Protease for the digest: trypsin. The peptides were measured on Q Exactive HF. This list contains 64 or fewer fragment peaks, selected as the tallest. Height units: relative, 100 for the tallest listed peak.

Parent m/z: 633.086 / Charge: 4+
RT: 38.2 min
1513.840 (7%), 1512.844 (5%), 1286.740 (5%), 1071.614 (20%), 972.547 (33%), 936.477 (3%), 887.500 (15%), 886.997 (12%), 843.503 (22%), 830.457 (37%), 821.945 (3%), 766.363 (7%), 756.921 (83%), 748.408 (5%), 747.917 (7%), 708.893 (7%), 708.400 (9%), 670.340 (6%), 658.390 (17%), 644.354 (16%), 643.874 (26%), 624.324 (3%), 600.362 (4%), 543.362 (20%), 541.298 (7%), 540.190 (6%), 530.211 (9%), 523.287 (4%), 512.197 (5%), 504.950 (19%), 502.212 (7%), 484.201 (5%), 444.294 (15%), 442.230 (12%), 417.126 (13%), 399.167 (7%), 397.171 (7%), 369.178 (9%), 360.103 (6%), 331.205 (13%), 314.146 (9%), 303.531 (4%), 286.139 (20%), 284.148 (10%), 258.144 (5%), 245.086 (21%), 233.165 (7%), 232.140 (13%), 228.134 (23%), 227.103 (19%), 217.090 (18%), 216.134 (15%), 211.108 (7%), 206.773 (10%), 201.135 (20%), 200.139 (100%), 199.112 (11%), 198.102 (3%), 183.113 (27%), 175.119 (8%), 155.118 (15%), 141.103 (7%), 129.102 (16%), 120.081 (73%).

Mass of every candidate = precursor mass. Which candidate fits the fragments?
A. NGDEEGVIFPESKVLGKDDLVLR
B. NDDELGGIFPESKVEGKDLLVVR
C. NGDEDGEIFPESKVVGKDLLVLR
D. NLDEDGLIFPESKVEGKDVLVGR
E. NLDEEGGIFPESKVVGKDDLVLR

Option D.

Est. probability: 0.99
Annotation: immonium F (120.081), y1 (175.119), a2 (200.139), b2-NH3 (211.108), SK internal (216.134), PE internal (227.103), b2 (228.134), y2 (232.140), DGL internal (286.139), y3 (331.205), DED internal (360.103), DEDG internal (417.126), PESK internal (442.230), y4 (444.294), y14³⁺ (504.950), PESKV internal (541.298), y5 (543.362), y11²⁺ (600.362), y12²⁺ (643.874), y6 (658.390), PESKVE internal (670.340), y13²⁺ (708.400), y14-H2O²⁺ (747.917), y14-NH3²⁺ (748.408), y14²⁺ (756.921), y15-NH3²⁺ (821.945), y15²⁺ (830.457), y8 (843.503), y16²⁺ (886.997), y16²⁺ isotope (887.500), b17²⁺ (936.477), y9 (972.547), y10 (1071.614), y12 (1286.740), y14 (1512.844), y14 isotope (1513.840)